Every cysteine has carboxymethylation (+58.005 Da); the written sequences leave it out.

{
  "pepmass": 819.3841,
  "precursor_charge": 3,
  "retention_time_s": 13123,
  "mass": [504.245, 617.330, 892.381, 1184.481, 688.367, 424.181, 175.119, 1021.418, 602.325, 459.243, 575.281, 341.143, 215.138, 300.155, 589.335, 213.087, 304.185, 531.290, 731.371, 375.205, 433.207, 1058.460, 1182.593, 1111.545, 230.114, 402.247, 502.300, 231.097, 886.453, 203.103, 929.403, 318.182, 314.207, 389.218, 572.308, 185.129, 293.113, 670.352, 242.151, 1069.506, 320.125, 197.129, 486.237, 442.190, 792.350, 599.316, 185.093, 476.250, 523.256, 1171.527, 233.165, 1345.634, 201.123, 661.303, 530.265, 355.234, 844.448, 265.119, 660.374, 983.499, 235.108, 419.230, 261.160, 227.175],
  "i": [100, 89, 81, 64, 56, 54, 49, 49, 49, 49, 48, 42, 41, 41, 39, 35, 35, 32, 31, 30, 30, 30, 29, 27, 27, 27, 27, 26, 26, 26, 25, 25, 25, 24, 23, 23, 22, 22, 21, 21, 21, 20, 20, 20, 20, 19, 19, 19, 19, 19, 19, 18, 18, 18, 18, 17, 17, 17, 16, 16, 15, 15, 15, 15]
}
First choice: IFNIQLEDEGLYECEAENIR
Assignment confidence: 50%
Not ruled out: IFNIQLEDEGIYECEAENIR (50%)
Annotated peaks (best match): 892.381 y7, 1184.481 y9, 175.119 y1, 1021.418 y8, 602.325 y5, 300.155 internal EGL, 531.290 y4, 731.371 y6, 375.205 b3, 402.247 y3, 599.316 b5-NH3, 233.165 a2, 355.234 internal IQL, 261.160 b2

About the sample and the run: Species in the dataset: Callithrix jacchus and Mus musculus. The sample: health: normal; time: adult; extract: postsynaptic density fraction. The peptides come from proteins digested with trypsin. The spectra come from Q Exactive HF-X, and fragmentation was by HCD.